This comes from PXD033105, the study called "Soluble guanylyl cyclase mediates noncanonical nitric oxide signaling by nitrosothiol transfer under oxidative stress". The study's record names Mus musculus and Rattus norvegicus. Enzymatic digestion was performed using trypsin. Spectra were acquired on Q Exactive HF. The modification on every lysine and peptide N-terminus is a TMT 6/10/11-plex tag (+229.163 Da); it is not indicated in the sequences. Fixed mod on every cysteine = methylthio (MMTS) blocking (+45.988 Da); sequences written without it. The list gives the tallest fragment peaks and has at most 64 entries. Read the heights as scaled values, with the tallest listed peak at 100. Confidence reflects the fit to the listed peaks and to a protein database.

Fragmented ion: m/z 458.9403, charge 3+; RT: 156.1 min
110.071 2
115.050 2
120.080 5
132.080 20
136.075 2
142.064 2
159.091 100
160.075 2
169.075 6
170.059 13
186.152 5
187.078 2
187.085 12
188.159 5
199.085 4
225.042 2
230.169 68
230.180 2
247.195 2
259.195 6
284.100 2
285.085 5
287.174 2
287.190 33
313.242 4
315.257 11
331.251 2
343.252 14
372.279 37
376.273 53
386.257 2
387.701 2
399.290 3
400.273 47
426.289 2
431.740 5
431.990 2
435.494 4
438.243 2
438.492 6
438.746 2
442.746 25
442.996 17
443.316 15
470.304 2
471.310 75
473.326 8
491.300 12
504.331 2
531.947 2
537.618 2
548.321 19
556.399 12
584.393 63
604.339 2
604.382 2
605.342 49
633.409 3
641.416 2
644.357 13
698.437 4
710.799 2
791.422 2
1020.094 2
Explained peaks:
376.273 y1 +K
491.300 y2 +D
548.321 y3 +G
605.342 y4 +G
791.422 y5 +W
287.190 b1 +G
400.273 b2 +I
471.310 b3 +A
584.393 b4 +L
387.701 y5-17^2+
259.195 a1
372.279 a2
443.316 a3
556.399 a4
115.050 int. GG
159.091 imm(W)
230.169 tag ion
Best candidate: GIALWGGDK
Conf.: near certain, 99%
Elemental formula: C58[13C]8H105N13[15N]2O16 | Mass error: -6.0 ppm | Intensity explained: 71% | Bonds covered: 8 of 8